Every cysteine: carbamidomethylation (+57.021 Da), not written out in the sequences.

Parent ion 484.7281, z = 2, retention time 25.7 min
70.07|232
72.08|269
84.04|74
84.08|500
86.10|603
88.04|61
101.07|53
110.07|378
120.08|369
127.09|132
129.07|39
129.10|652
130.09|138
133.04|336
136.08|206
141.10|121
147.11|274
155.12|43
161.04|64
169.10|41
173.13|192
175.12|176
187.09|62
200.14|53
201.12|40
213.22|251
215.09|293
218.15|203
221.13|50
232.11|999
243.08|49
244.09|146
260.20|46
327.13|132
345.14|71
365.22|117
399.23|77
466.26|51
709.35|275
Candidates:
- CVDQTFAK (firm)
PTMs: only the fixed ones; Calculated mass: 967.4433 Da; Error: -1.7 ppm; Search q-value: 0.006; Source protein: ELMO domain-containing protein (DPMN_175949, A0A9D4E635); Residues: 104-111; Protein's organism: Dreissena polymorpha; Measured neutral mass: 967.442 Da
Annotated peaks: 147.11 (y1); 218.15 (y2); 365.22 (y3); 466.26 (y4); 709.35 (y6); 129.10 (y1-H2O); 130.09 (y1-NH3); 200.14 (y2-H2O); 201.12 (y2-NH3); 133.04 (a1); 232.11 (a2); 327.13 (internal DQT-H2O); 345.14 (internal DQT); 72.08 (immonium V); 84.04 (immonium Q-NH3); 84.08 (immonium K-NH3); 88.04 (immonium D); 101.07 (immonium Q); 120.08 (immonium F)

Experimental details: The biological source of the sample is Dreissena polymorpha. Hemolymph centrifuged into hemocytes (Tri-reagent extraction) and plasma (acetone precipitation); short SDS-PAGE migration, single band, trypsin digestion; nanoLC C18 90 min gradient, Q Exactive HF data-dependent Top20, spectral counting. Proteolysis was carried out with trypsin. What were the spectra measured on? Q Exactive HF.